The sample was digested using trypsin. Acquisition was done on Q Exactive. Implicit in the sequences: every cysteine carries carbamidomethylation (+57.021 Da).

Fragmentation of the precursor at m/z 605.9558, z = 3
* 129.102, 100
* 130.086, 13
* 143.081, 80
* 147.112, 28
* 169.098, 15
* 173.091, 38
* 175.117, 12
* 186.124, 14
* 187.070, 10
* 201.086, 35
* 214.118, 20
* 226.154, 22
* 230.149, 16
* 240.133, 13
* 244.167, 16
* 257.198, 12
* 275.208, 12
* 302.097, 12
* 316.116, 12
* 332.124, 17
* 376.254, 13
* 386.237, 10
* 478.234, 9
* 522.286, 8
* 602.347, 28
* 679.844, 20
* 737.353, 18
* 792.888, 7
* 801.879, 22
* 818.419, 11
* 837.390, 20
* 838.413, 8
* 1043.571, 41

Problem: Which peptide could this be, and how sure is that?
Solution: AAAEDGEEPKSEPETKK, near certain

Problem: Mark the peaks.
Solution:
129.10 y1-H2O
143.08 b2
1043.57 y9
173.09 int. AE-CO
201.09 int. AE
602.35 y5
147.11 y1
801.88 y14²⁺
226.15 int. PK
837.39 y15²⁺
214.12 b3
679.84 y12²⁺
737.35 y13²⁺
230.15 int. TK
186.12 a3
376.25 y3
130.09 y1-NH3
275.21 y2
302.10 int. EDG
257.20 y2-H2O
818.42 y7
187.07 int. GE
522.29 y9²⁺

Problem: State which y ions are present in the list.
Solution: y1, y2, y3, y5, y7, y9, y12, y13, y14 and y15.

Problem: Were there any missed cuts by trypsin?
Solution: Yes: after K10 and K16 (2 in all).

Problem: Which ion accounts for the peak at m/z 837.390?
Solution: The peak at m/z 837.390 comes from y15²⁺, that is, the last 15 residues (AEDGEEPKSEPETKK), charge 2+.

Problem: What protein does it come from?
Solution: DNA repair nuclease/redox regulator APEX1 (Apex1, P43138), residues 8 to 24.